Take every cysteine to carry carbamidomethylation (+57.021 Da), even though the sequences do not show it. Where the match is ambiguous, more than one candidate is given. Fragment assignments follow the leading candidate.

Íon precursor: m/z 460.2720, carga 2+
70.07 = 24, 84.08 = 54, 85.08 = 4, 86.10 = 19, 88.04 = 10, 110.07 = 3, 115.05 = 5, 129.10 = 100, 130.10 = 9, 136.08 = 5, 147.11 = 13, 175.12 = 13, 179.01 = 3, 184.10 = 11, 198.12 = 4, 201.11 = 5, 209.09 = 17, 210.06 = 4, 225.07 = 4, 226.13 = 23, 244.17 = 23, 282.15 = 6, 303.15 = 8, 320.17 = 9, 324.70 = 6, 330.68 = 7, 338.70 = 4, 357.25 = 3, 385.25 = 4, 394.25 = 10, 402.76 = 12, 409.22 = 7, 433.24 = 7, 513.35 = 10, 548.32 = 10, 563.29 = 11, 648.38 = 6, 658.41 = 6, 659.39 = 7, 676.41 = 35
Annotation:
* 70.07 = P immonium
* 84.08 = K-NH3 immonium
* 86.10 = L/I immonium
* 88.04 = a(1)
* 129.10 = y(1)-H2O
* 136.08 = Y immonium
* 147.11 = y(1)
* 244.17 = y(2)
* 282.15 = b(4)(2+)
* 357.25 = y(3)
* 394.25 = y(6)-NH3(2+)
* 402.76 = y(6)(2+)
* 513.35 = y(4)
* 563.29 = b(4)
* 659.39 = y(5)-NH3
* 676.41 = y(5)
Putative IDs:
1. DKYRLPK - confident
PTMs: none | Cleavages seen: 6 of 6 | Neutral mass: 918.529 Da | Stretches of unproven order: none

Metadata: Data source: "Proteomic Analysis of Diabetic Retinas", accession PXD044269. The sample material stems from Mus musculus. Conditions of this sample: strain: C57BL/6J; material: retina; extract: global proteome (no glycan enrichment). Proteins were proteolysed with trypsin. Acquisition was done on LTQ Orbitrap Velos.